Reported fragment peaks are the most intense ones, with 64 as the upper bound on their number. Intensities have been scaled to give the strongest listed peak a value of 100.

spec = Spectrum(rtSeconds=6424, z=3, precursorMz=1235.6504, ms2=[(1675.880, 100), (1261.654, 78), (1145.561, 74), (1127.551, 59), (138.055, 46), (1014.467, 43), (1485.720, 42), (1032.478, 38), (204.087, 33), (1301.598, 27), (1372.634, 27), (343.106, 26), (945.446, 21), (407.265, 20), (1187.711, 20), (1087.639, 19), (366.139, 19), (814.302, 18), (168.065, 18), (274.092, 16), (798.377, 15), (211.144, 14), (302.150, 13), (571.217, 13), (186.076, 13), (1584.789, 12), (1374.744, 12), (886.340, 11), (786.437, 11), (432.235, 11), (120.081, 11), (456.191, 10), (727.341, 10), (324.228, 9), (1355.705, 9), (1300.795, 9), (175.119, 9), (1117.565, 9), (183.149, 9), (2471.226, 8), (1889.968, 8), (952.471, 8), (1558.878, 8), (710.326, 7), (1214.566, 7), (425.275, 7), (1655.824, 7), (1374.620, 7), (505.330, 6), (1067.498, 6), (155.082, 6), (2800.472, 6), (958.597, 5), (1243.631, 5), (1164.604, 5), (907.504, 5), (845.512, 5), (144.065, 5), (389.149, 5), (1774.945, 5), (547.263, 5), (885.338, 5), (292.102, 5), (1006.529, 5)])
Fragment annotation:
- 175.119: y1 +R
- 1006.529: y9
- 1164.604: y11 +GT
- 1261.654: y12 +P
- 1374.744: y13 +L
- 1675.880: y16 +PGF
- 1774.945: y17 +V
- 1889.968: y18 +D
- 727.341: b3 +[TMTpro]-FC[Carbamidomethyl]D
- 798.377: b4 +A
- 945.446: b5 +F
- 1032.478: b6 +S
- 1145.561: b7 +I
- 1355.705: b9 +PL
- 1243.631: y12-H2O
- 1014.467: b6-H2O
- 1127.551: b7-H2O
- 1117.565: a7
- 155.082: internal-PG
- 183.149: internal-IP-CO
- 211.144: internal-IP
- 302.150: internal-PGF
- 324.228: internal-IPL
- 425.275: internal-PLIT
- 120.081: Imm-F
Matches:
  [TMTpro]-FC[Carbamidomethyl]DAFSIPLITFVDVPGFLPGTAQEYGGIIR	0.90
Modifications: a TMTpro tag on the N-terminus and carbamidomethylation on C2
Molecular formula: C168[13C]7H263N37[15N]2O47S
Mass error: +0.2 ppm
Share of listed intensity explained: 52%
Backbone bonds with an ion: 14 of 30
Protein match: Propionyl-CoA carboxylase beta chain, mitochondrial (Pccb, P07633)
Position in protein: 382-412
Protein's organism: Rattus norvegicus
Observed mass: 3703.929 Da
Order taken from the database: F1-D3, P8-L9, I10-V13, P16-F18, G21-T22, A23-I30

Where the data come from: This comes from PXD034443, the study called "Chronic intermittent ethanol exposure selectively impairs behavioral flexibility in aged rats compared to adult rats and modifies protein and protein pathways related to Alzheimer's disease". The sample was sourced from Rattus norvegicus. Recorded for this sample: material: hippocampus; time: aged (70 weeks old at start); tmt mix: ethanol gavage and water gavage rats; fraction: 18. Enzyme used for proteolysis: trypsin. Mass spectrometer: Q Exactive HF.